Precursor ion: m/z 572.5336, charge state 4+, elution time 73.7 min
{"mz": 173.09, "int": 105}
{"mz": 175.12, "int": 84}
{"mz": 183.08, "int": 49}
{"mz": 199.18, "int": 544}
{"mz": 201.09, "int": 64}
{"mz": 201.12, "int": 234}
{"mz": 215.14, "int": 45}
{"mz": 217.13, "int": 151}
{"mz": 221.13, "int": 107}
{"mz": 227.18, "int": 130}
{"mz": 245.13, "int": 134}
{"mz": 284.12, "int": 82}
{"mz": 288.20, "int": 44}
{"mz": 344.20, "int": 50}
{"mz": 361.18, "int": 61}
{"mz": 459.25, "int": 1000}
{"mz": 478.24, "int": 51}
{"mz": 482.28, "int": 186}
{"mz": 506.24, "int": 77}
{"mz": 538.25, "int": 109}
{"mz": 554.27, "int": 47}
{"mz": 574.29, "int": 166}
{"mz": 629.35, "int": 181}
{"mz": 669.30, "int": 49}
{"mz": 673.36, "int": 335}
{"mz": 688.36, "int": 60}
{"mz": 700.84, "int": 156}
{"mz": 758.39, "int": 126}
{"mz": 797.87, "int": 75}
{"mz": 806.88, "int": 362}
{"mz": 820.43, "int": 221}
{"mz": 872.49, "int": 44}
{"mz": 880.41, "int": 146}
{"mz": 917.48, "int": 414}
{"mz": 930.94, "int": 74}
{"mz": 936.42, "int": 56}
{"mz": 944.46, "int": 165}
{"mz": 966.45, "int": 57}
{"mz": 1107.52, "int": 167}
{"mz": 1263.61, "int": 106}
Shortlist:
  LIEATFPDHGVYGEEFGHLR - 99%
Mass error: -0.7 ppm; Bond coverage: 14 of 19; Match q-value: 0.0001; From protein: Histidinol-phosphatase (hisN, A0ABX6ELN9); Neutral mass: 2286.105 Da; Order not fixed by the main ion series: P7-H9, G10-V11, G17-H18
Fragment assignments: {"173.09": "int(AT)", "175.12": "y(1)", "183.08": "int(EA-H2O)", "199.18": "a(2)", "201.09": "int(EA)", "217.13": "int(FP-CO)", "227.18": "b(2)", "245.13": "int(FP)", "288.20": "y(2)", "482.28": "y(4)", "506.24": "int(PDHGV)", "538.25": "y(14)^3+", "554.27": "y(9)^2+", "629.35": "y(5)", "669.30": "int(PDHGVY)", "700.84": "b(13)^2+", "758.39": "y(6)", "797.87": "y(14)-H2O^2+", "806.88": "y(14)^2+", "880.41": "y(15)^2+", "930.94": "y(16)^2+", "944.46": "y(8)", "966.45": "y(17)^2+", "1107.52": "y(9)", "1263.61": "y(11)"}

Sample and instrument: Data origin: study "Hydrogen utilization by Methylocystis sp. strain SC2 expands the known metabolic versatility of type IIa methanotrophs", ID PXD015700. The analysed material came from Methylocystis hydrogenophila. Sample details: strain: SC2; material: cells. Digest: trypsin. Acquisition was done on Q Exactive.